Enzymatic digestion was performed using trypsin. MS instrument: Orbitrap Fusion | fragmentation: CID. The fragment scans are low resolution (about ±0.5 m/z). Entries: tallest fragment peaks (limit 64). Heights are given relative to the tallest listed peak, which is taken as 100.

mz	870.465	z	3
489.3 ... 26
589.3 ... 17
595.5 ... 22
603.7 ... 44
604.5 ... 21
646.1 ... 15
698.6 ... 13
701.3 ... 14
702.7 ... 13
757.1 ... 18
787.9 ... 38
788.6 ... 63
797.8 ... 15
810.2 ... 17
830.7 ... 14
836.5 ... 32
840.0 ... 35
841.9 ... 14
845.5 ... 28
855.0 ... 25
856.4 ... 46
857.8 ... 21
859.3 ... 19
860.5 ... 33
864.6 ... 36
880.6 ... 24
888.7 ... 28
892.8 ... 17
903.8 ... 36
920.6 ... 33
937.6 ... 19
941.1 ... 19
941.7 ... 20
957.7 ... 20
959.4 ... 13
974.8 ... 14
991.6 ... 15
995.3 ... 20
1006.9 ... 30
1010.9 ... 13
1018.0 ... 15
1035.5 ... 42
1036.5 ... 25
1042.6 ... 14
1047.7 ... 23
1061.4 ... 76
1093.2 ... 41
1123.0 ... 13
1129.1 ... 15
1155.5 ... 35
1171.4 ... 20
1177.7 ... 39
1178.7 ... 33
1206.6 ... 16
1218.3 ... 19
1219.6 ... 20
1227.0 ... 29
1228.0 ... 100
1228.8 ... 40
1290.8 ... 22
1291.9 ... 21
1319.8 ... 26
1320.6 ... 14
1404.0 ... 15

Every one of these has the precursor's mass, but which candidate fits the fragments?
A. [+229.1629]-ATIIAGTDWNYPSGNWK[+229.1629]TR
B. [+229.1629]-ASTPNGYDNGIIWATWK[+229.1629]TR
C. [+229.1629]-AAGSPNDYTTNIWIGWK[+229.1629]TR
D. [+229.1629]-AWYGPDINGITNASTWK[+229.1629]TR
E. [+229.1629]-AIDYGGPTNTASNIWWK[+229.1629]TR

B; [+229.1629]-ASTPNGYDNGIIWATWK[+229.1629]TR.

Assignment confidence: 0.99
Ions assigned:
1061.4 y16(2+)
603.7 b10(2+)
1035.5 b8
1177.7 y7
787.9 y11(2+)
864.6 parent-H2O(3+)
1155.5 y18(2+)
1178.7 y7 iso1
920.6 y5
845.5 b14(2+) or y12(2+)
1319.8 b11
489.3 b3
1036.5 b8 iso1
1290.8 y8
1291.9 y8 iso1
1218.3 b18(2+)
810.2 b13(2+)
1206.6 b10
991.6 y6
646.1 y8(2+)
1404.0 y9
1320.6 b11 iso1
702.7 y9(2+)